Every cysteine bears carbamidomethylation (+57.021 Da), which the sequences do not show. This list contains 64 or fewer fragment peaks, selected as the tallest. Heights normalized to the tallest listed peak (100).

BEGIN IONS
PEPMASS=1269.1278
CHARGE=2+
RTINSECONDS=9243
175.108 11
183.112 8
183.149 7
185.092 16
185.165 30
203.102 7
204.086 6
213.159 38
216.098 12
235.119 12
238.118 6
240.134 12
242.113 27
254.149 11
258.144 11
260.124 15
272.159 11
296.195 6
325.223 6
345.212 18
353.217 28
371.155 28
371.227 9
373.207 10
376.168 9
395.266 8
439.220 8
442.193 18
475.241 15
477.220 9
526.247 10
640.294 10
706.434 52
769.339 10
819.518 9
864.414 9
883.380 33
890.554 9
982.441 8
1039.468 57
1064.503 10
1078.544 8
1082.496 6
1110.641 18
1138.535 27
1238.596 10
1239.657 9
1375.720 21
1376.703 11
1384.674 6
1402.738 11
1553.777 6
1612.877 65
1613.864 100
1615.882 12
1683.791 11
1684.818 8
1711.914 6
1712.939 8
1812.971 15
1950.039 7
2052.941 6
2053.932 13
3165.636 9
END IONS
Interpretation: VIISAPSADAPMFVVGVNENSYEK (99%)
Modifications: none | Elemental formula: C113H177N27O37S | Mass error: -4.3 ppm | Intensity explained: 35% | Bond coverage: 12 of 23 | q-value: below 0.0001 | Neutral mass: 2536.241 Da
Assigned peaks: 185.165: a2, 213.159: b2, 254.149: internal ISA-H2O, 258.144: y2-H2O, 272.159: internal ISA, 371.155: internal PSAD, 376.168: internal PMF, 395.266: b4-H2O, 439.220: y3, 442.193: internal PSADA, 526.247: y4, 640.294: y5, 769.339: y6, 883.380: y7, 982.441: y8, 1039.468: y9, 1138.535: y10, 1384.674: y12, 1683.791: y15, 2053.932: y19

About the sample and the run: The biological material was derived from Schistosoma mansoni. Conditions of this sample: material: male head; time: adult, 45 days after mouse infection; sex: male. Digestion protease: trypsin.